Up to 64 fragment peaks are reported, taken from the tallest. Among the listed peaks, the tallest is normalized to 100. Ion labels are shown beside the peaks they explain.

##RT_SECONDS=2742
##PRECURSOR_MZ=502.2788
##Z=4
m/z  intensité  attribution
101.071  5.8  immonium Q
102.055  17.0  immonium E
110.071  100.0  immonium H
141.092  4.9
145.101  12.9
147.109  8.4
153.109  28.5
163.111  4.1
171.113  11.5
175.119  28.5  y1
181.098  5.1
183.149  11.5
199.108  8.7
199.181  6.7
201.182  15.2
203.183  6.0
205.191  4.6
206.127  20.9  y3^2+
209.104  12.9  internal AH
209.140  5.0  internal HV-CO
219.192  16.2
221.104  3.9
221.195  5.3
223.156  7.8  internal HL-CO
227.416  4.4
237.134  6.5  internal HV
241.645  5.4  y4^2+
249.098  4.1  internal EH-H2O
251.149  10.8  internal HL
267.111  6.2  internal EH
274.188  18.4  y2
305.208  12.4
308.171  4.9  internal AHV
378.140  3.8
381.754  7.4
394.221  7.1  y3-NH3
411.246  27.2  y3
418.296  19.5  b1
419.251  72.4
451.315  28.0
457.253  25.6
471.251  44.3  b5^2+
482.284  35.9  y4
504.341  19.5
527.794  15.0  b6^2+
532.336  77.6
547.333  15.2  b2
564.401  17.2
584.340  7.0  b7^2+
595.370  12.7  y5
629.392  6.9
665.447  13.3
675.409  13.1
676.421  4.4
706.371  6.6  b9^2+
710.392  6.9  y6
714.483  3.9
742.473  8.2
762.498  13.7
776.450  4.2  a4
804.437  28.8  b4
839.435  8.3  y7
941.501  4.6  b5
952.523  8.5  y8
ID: (+304.21)-LEQEHLLEDIAHVR
Probability: 99%
Molecular formula: C81[13C]7H144N25[15N]O27 | Calculated mass: 2005.0899 Da | Precursor error: -1.9 ppm | Intensity explained: 51% | Cleavages seen: 12 of 13 | Measured neutral mass: 2005.086 Da
Another precursor seems to contribute: (+304.21)-NIPIPTLK(+304.21) [z=3] - y1 451.32, b2 532.34, y2 564.40, b3 629.39, y3 665.45, b4 742.47, y4 762.50

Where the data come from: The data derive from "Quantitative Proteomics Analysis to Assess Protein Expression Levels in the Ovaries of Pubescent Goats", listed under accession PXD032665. In terms of species, the sample is from Capra hircus. The sample: strain: Anhui white goat; material: ovary; itraq mix: prepubertal and pubertal ovaries. The protease here was trypsin. Measurements were performed with Q Exactive HF as the instrument.